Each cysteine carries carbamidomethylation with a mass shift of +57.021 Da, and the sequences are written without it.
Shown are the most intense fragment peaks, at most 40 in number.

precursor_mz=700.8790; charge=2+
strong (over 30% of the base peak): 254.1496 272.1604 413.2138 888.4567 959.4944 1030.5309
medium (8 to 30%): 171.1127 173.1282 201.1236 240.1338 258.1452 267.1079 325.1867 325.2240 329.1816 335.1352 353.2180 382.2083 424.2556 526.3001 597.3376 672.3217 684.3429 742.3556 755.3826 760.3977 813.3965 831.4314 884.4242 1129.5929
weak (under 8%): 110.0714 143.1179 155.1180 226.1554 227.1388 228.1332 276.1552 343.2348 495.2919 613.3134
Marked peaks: y2 at 276.1552, y3 at 413.2138, y4 at 526.3001, y5 at 597.3376, y6 at 760.3977, y7 at 831.4314, y8 at 888.4567, y9 at 959.4944, y10 at 1030.5309, y11 at 1129.5929, b2 at 171.1127, b3 at 272.1604, y2-H2O at 258.1452, b3-H2O at 254.1496, b4-H2O at 353.2180, b5-H2O at 424.2556, b6-H2O at 495.2919, a2 at 143.1179, int(TV-CO) at 173.1282, int(TV) at 201.1236, int(HE) at 267.1079, int(GTVA) at 329.1816, immonium H at 110.0714
Top candidate: LGTVAAGAYALHEK 99%
Modifications: none; Molecular formula: C63H101N17O19; Calculated mass: 1399.7460 Da; Error: -1.8 ppm; Cleavages seen: 11 of 13; Species: Solanum lycopersicum; Neutral mass: 1399.743 Da

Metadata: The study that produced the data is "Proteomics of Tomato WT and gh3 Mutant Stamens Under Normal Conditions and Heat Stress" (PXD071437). organism=Solanum lycopersicum. Sample details: strain: Micro-Tom; material: stamens from 10 mm floral buds. Digestion of the proteins employed trypsin. Data were collected on Q Exactive.